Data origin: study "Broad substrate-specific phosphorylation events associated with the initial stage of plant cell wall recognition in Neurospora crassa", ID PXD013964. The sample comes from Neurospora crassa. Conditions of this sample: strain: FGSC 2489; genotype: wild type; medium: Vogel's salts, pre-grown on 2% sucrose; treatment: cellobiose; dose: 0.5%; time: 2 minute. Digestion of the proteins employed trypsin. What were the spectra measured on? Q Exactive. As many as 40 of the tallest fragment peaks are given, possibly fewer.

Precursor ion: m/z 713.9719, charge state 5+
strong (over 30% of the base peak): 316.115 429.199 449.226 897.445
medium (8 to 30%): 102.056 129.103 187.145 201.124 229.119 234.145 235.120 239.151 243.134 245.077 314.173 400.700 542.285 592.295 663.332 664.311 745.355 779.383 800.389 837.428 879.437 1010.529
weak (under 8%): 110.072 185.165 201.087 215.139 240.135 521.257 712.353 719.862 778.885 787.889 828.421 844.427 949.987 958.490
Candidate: QKIETELETVC[Carbamidomethyl]KDVLEVLDEALIPHAATGESK
Reliability: 90%
Modifications: carbamidomethylation on C11
Chemical formula: C154H257N39O55S
Calculated mass: 3564.8233 Da
Precursor error: -0.0 ppm
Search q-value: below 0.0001
Measured neutral mass: 3564.823 Da
What each peak is: [(102.06, "immonium E"), (110.07, "immonium H"), (129.10, "y1-H2O"), (201.09, "internal EA"), (201.12, "internal TV"), (215.14, "internal IE-CO"), (229.12, "internal EV"), (234.15, "y2"), (235.12, "internal PH"), (239.15, "b2-H2O"), (240.14, "b2-NH3"), (243.13, "internal IE"), (245.08, "internal DE"), (314.17, "internal EAL"), (316.12, "internal DEA"), (400.70, "y8^2"), (429.20, "internal LDEA"), (449.23, "y9^2"), (521.26, "y5"), (592.30, "y6"), (663.33, "y7"), (712.35, "b6-NH3"), (719.86, "y14^2"), (778.89, "b13-H2O^2"), (779.38, "b13-NH3^2"), (787.89, "b13^2"), (800.39, "y8"), (828.42, "b14-H2O^2"), (837.43, "b14^2"), (879.44, "y9-H2O"), (897.45, "y9"), (958.49, "b16^2"), (1010.53, "y10")]